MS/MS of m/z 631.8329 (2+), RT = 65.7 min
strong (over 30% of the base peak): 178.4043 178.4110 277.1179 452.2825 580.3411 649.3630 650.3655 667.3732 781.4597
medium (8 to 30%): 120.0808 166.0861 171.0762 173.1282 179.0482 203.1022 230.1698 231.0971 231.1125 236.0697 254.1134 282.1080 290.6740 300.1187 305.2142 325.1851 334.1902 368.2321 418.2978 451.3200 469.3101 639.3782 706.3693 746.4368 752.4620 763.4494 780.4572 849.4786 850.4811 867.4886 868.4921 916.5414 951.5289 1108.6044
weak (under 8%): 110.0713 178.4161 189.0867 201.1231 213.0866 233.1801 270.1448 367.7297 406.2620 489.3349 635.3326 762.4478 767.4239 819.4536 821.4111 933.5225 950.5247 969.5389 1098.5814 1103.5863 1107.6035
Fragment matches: 166.0861 is y1 | 452.2825 is b1 | 580.3411 is b2 | 667.3732 is b3 | 780.4572 is b4 | 867.4886 is b5 | 277.1179 is y2-H2O | 649.3630 is b3-H2O | 762.4478 is b4-H2O | 849.4786 is b5-H2O | 950.5247 is b6-H2O | 639.3782 is a3 | 752.4620 is a4 | 120.0808 is imm F | 305.2142 is intact tag
What it could be:
1. [+304.2071]-FQSISTEF (prob. 0.99)
Mods: a TMTpro tag on the N-terminus
Chemical formula: C52[13C]7H88N10[15N]2O18
Error: -0.2 ppm
Bonds covered: 6 of 7
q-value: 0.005
Organism: Homo sapiens
Neutral mass: 1261.651 Da

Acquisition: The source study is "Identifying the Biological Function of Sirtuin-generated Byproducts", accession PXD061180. Sample organism: Homo sapiens. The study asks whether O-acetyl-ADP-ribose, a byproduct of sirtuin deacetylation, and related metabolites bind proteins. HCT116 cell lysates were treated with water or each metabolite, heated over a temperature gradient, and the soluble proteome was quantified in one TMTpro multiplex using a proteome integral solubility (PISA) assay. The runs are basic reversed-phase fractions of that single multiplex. Protease: trypsin. Setup: Orbitrap Fusion Lumos, HCD.